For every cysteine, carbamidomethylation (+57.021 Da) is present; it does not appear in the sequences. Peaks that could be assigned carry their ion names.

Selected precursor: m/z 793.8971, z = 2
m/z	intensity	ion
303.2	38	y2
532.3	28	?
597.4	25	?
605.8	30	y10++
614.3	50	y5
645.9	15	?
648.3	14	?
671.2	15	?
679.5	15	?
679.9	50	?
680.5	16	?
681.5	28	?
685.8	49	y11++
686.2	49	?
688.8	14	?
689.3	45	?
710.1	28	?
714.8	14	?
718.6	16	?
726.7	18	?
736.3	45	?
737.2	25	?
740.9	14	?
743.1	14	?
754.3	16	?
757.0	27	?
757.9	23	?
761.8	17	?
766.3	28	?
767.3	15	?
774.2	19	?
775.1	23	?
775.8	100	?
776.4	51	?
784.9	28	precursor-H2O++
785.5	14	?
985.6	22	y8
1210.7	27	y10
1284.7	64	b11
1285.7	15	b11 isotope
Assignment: SECPKELEPVDKR
Certainty: near certain, 99%
Modifications: only the fixed ones
Theoretical neutral mass: 1585.7770 Da
Precursor error: +1.7 ppm
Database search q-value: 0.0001
Measured neutral mass: 1585.780 Da

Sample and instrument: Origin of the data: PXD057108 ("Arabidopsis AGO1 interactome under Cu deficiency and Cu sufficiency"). Sample from Arabidopsis thaliana. The study searches for proteins interacting with ARGONAUTE 1 (AGO1) in Arabidopsis seedlings grown under copper deficiency or copper sufficiency. Twin-Strep-tagged AGO1 complexes from independent transgenic lines were affinity purified and identified by tandem MS, with a TST-GFP line as a control for nonspecific binding. The sample: strain: Col-0; material: seedlings; time: 12 days growth; extract: Strep-Tactin affinity purification of TST-AGO1 complexes. Digestion was done with trypsin. The instrument was Orbitrap Fusion, and the fragmentation method was CID. The fragment scans are low resolution (about ±0.5 m/z).